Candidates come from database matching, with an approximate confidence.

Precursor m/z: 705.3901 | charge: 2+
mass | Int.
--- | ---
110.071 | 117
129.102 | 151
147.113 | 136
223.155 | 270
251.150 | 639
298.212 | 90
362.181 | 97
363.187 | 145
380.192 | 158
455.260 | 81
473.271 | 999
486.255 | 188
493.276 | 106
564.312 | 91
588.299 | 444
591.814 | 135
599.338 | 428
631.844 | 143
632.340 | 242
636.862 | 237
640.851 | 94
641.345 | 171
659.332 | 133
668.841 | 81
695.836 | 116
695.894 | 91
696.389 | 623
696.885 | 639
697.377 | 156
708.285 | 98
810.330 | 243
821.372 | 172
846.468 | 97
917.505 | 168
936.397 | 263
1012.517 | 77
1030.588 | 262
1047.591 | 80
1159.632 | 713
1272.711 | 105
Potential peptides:
* HLELANQKLSEK | near certain, 99%
Modifications: none
Calculated mass: 1408.7674 Da
Annotated peaks: y10 = 1159.632; b2 = 251.150; precursor-H2O^2 13C = 696.885; precursor-H2O^2 = 696.389; a2 = 223.155; y9 = 1030.588; b11^2 = 632.340; y11^2 = 636.862; y8 = 917.505; b3 = 380.192; y1-H2O = 129.102; y3 = 363.187; y1 = 147.113; imm(H) = 110.071; b4 = 493.276; y11 = 1272.711; b3-H2O = 362.181; y7 = 846.468; b5 = 564.312; b9 = 1047.591

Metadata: Recorded for this sample: run type: standard. Fragmentation | HCD. Origin: chemical peptide synthesis.